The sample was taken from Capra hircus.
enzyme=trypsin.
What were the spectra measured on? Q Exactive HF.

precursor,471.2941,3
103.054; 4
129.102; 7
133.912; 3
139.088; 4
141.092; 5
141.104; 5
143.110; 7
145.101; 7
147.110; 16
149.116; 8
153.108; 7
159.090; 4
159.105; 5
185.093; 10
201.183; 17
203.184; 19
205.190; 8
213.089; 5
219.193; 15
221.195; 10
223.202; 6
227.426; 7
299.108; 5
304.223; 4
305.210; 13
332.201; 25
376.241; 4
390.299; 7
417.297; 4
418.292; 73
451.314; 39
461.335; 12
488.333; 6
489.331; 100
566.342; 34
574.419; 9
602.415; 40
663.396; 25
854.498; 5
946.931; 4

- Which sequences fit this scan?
  [iTRAQ8plex]-LALFPDK[iTRAQ8plex]
ID confidence: 99%

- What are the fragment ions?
  - y1, 451.31
- y2, 566.34
- y3, 663.40
- y3++, 332.20
- b1, 418.29
- b2, 489.33
- b3, 602.42
- a1, 390.30
- a2, 461.34
- a3, 574.42
- tag ion, 305.21

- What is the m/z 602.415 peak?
  m/z 602.415 is labelled b3, which refers to the first 3 residues (LAL), charge 1+.

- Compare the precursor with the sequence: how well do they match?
  Computed m/z 471.2971, giving -6.5 ppm error.